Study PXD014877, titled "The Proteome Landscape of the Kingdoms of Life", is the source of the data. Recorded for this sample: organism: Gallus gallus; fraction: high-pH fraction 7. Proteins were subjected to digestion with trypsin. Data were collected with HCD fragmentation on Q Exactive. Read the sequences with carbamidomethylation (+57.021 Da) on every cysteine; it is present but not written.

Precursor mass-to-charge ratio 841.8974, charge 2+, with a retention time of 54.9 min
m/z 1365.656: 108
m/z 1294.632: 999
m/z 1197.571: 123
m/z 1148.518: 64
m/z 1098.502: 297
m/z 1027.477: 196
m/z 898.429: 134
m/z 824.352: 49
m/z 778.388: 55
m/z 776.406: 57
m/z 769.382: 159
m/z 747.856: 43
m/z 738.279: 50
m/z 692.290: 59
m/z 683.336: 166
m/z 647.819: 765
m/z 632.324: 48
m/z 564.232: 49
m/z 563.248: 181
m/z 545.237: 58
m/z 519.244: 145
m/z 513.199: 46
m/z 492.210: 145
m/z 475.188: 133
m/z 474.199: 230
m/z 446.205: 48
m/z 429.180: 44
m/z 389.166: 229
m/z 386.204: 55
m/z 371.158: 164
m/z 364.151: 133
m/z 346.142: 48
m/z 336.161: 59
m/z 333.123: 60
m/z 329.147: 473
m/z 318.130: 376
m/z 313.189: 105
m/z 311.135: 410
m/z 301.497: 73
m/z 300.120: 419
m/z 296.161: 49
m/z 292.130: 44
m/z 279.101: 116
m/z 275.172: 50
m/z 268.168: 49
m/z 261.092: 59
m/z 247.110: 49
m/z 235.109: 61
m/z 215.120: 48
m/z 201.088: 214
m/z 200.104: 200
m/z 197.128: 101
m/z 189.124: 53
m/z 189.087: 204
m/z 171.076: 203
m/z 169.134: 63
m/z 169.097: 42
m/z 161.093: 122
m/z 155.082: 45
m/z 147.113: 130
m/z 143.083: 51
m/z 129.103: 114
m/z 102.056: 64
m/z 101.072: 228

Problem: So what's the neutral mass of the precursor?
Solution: Using (m/z − 1.00728) × 2, the mass is 1681.780 Da.

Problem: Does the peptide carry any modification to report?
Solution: None.

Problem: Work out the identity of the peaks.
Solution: 101.072 [imm Q]; 102.056 [imm E]; 129.103 [y1-H2O]; 147.113 [y1]; 161.093 [a2]; 169.097 [internal AP]; 169.134 [internal PV-CO]; 171.076 [b2-H2O]; 189.087 [b2]; 197.128 [internal PV]; 201.088 [internal EA]; 268.168 [internal APV]; 275.172 [y2]; 300.120 [b3-H2O]; 318.130 [b3]; 371.158 [b4-H2O]; 386.204 [y3-H2O]; 389.166 [b4]; 519.244 [y4]; 632.324 [y5]; 647.819 [y11++]; 683.336 [y12++]; 747.856 [y13++]; 769.382 [y6]; 898.429 [y7]; 1027.477 [y8]; 1098.502 [y9]; 1197.571 [y10]; 1294.632 [y11]; 1365.656 [y12]

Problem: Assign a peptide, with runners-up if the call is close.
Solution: STEAPVAEEHLDEQK [0.99]

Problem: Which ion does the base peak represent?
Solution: The peak at m/z 1294.632 is y11: the last 11 residues (PVAEEHLDEQK), charge 1+.

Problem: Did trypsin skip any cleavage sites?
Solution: It has none.

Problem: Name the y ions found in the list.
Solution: y1, y2, y4, y5, y6, y7, y8, y9, y10, y11, y12 and y13.

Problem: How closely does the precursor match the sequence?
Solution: A theoretical m/z of 841.8970 puts the error at +0.4 ppm.